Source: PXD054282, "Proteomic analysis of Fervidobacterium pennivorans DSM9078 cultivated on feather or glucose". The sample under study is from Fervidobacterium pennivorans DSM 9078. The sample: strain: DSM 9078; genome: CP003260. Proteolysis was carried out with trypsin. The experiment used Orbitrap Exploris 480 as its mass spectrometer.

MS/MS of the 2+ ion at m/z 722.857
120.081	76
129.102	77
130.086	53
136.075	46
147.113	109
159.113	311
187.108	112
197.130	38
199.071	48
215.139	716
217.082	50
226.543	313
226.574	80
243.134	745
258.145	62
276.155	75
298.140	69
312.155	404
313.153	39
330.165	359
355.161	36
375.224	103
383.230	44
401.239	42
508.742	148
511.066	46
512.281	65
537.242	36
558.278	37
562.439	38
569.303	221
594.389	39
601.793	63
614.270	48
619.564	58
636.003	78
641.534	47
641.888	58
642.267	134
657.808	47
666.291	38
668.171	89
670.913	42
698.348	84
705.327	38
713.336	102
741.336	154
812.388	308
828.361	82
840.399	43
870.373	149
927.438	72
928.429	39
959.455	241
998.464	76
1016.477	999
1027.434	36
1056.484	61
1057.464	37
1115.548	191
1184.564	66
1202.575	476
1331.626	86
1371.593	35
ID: LESVGFNEGHVEK
Assignment confidence: 99%
PTMs: none
Calculated mass: 1443.6994 Da
Explained intensity: 74%
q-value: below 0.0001
Precursor neutral mass: 1443.699 Da
Order not fixed by the main ion series: none
Peaks accounted for:
147.113 y1 +K
276.155 y2 +E
375.224 y3 +V
512.281 y4 +H
569.303 y5 +G
698.348 y6 +E
812.388 y7 +N
959.455 y8 +F
1016.477 y9 +G
508.742 y9++
1115.548 y10 +V
558.278 y10++
1202.575 y11 +S
601.793 y11++
1331.626 y12 +E
243.134 b2 +LE
330.165 b3 +S
129.102 y1-H2O
130.086 y1-NH3
258.145 y2-H2O
998.464 y9-H2O
1184.564 y11-H2O
657.808 y12-NH3++
312.155 b3-H2O
215.139 a2
159.113 internal SV-CO
187.108 internal SV
199.071 internal ES-H2O
217.082 internal ES
120.081 imm F